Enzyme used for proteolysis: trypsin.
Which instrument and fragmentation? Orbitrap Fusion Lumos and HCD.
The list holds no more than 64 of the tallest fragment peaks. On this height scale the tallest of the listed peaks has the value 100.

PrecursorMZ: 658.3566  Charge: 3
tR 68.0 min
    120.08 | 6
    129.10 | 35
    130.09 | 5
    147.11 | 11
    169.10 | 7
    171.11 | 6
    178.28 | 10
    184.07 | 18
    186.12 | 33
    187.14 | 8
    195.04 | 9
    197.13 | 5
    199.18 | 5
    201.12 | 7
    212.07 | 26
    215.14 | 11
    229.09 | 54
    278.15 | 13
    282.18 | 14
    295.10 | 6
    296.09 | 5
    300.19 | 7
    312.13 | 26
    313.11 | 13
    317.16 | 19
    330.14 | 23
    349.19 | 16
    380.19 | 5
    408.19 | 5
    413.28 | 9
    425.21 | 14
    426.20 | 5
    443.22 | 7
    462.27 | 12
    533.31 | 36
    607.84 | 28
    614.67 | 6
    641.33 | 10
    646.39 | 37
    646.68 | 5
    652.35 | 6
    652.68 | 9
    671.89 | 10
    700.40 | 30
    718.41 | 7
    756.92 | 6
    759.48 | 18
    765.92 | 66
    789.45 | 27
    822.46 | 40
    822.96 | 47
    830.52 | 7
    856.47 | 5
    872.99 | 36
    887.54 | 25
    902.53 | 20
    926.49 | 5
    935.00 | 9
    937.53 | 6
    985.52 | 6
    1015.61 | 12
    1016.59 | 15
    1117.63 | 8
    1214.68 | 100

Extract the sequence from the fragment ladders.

Precursor (3+) at m/z 658.3566: neutral mass 1972.048 Da.

y ions in order from the C-terminus, measured from water plus a proton (19.018):
y1 147.11: +128.09 = K
y2 278.15: +131.04 = M
y3 349.19: +71.04 = A
y4 462.27: +113.08 = L/I
y5 533.31: +71.04 = A
y6 646.39: +113.08 = L/I
y7 759.48: +113.09 = L/I
y8 830.52: +71.04 = A
y9 887.54: +57.02 = G
y10 1016.59: +129.05 = E
y11 1117.63: +101.04 = T
y12 1214.68: +97.05 = P
Last y ion to MH+: 758.38 = a gap (residues unknown)

b ions read from the N-terminal end; the starting point is a proton (1.007):
b2 229.09: +228.08 = a gap that could be M + P, or N + N
b3 330.14: +101.05 = T
b4 443.22: +113.08 = L/I

Given the precursor mass, the b ion at 443.22 and the y ion at 1214.68 break bonds that are 316.16 apart: a gap (residues unknown)

Combined: <gap 228.08>TL<gap 316.16>PTEGALLALAMK. These steps give only the mass of each gap. L = Leu or Ile.

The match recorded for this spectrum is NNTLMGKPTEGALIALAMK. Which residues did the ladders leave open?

228.08 Da is NN, whose residues add up to 228.086.
316.16 Da is MGK, whose residues add up to 316.157.
Whole peptide: calculated 1972.049 Da, measured 1972.048.

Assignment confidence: 99%
Marked peaks: 1214.68 [y_12]; 765.92 [y_15²⁺]; 229.09 [b_2]; 822.96 [y_16²⁺ M+1]; 822.46 [y_16²⁺]; 646.39 [y_6]; 872.99 [y_17²⁺]; 533.31 [y_5]; 129.10 [y_1-H2O]; 186.12 [internal GK]; 700.40 [y_14²⁺]; 607.84 [y_12²⁺]; 212.07 [b_2-NH3]; 312.13 [b_3-H2O]; 887.54 [y_9]; 330.14 [b_3]; 317.16 [internal MGK]; 759.48 [y_7]; 349.19 [y_3]; 1016.59 [y_10]; 425.21 [b_4-H2O]; 313.11 [b_3-NH3]; 278.15 [y_2]; 462.27 [y_4]; 147.11 [y_1]; 215.14 [internal TL]; 671.89 [y_13²⁺]; 652.68 [parent-NH3³⁺]; 187.14 [internal TL-CO]; 1117.63 [y_11]; 443.22 [b_4]; 830.52 [y_8]; 756.92 [y_15-H2O²⁺]; 652.35 [parent-H2O³⁺]; 380.19 [b_7²⁺]; 426.20 [b_4-NH3]; 197.13 [internal TL-H2O]; 130.09 [y_1-NH3]